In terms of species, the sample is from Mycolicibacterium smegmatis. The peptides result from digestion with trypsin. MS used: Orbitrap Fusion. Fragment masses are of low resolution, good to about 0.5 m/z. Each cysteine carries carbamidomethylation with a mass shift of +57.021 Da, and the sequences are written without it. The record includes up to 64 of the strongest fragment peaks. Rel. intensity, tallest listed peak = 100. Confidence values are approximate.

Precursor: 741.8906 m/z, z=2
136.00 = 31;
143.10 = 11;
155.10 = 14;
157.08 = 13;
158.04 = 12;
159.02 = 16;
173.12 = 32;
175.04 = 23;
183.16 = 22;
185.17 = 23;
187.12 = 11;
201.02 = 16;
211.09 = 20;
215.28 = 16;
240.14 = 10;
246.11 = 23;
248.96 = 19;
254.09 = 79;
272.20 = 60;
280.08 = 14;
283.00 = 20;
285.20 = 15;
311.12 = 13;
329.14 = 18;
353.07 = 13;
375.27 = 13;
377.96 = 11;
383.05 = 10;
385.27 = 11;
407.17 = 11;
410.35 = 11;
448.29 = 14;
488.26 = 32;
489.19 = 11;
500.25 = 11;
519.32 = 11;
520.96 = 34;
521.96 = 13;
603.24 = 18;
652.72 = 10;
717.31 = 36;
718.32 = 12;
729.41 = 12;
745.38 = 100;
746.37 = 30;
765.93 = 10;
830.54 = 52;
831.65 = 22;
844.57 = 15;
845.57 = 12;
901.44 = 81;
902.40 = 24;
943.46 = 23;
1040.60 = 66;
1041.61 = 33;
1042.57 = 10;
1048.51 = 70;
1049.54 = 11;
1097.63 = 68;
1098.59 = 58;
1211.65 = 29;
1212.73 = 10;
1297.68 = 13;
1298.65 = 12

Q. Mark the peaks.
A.
- 136.00: imm(Y)
- 157.08: y1-H2O
- 175.04: y1
- 254.09: b3-H2O
- 272.20: b3
- 407.17: a4
- 448.29: y3
- 745.38: y6
- 746.37: y6 iso1
- 844.57: y7
- 901.44: y8
- 902.40: y8 iso1
- 1048.51: y9
- 1049.54: y9 iso1
- 1211.65: y10
- 1212.73: y10 iso1

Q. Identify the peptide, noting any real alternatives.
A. GTLYFGVPTVWSR
Confidence: firm